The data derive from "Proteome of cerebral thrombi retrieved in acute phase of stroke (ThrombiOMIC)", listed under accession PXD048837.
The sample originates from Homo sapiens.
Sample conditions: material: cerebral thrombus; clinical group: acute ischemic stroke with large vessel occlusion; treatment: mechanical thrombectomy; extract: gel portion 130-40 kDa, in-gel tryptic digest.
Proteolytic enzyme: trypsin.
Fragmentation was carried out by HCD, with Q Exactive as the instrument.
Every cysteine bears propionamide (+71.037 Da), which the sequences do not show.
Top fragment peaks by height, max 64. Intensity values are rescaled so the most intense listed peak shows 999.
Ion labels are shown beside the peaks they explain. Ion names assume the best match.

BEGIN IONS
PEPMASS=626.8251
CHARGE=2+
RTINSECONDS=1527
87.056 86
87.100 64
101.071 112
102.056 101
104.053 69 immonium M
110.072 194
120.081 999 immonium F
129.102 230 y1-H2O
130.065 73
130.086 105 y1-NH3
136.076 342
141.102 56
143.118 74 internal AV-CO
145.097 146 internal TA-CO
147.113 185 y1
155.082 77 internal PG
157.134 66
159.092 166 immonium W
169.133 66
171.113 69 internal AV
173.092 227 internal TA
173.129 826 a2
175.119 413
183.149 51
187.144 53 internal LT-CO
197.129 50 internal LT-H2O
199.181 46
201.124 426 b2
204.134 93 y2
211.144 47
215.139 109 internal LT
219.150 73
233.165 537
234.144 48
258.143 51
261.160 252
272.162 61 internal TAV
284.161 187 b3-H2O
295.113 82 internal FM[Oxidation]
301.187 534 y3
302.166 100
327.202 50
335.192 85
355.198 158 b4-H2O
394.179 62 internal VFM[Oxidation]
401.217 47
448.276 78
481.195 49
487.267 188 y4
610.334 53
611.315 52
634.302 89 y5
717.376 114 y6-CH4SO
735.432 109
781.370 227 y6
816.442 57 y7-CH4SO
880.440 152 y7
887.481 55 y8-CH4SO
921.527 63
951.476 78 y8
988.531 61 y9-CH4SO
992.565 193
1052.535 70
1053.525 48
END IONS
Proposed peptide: SLTAVFM[Oxidation]WPGK
Confidence: confident, 99%
Alternative assignments: -
Mods: oxidation on M7 | Monoisotopic mass: 1251.6322 Da | Error: +2.8 ppm | Bond coverage: 9 of 10 | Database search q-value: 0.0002 | Protein match: Equilibrative nucleoside transporter 1 (SLC29A1, Q99808) | Residues: 346-356 | Precursor neutral mass: 1251.636 Da
Another precursor seems to contribute: FLASVSTVLTSK, 2+, precursor 626.86. Ions: y2 234.14, b2 261.16, y3 335.19, y4 448.28, y9 921.53, y10 992.57